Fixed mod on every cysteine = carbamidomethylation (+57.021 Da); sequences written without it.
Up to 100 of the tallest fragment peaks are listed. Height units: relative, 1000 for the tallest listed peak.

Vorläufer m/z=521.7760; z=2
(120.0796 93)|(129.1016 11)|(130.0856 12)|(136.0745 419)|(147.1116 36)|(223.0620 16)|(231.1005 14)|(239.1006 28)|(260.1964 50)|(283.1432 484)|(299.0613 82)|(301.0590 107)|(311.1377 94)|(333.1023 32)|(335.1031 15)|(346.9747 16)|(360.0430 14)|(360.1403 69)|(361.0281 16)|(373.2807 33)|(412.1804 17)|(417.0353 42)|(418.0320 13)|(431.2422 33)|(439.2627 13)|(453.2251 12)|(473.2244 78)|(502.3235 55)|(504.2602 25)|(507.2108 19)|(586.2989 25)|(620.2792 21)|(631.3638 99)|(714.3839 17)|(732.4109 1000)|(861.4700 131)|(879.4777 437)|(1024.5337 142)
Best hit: YFTEEILK
Estimated probability: 99%
Calculated mass: 1041.5383 Da; Precursor mass error: -0.8 ppm; Intensity explained: 82%; Backbone bonds with an ion: 7 of 7; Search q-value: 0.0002; From protein: UDP-glucose 4-epimerase (Gale, Q9W0P5); Organism: Drosophila melanogaster
Peak identities: 732.4109 = y(6) | 283.1432 = a(2) | 879.4777 = y(7) | 136.0745 = Imm-Y | 861.4700 = y(7)-18 | 631.3638 = y(5) | 311.1377 = b(2) | 120.0796 = Imm-F | 473.2244 = internal TEEI | 360.1403 = internal TEE | 502.3235 = y(4) | 260.1964 = y(2) | 147.1116 = y(1) | 373.2807 = y(3) | 431.2422 = y(7)-18^2 | 412.1804 = b(3) | 130.0856 = y(1)-17 | 129.1016 = y(1)-18

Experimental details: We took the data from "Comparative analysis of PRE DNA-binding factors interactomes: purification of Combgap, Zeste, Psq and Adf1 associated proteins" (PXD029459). The sample is from Drosophila melanogaster. S2 nuclear extract immunoprecipitated with antibody-coupled protein A Sepharose, SDS elution, TCA precipitation, SDC reduction/alkylation, trypsin digestion, SDB-RPS StageTip cleanup; nanoLC C18 reverse phase, Orbitrap Fusion Lumos, DDA with HCD. Conditions of this sample: strain: S2 cells; material: nuclear extract; extract: immunoprecipitation eluate. Protein digestion was performed with trypsin. Measurements were performed with Orbitrap Fusion Lumos as the instrument.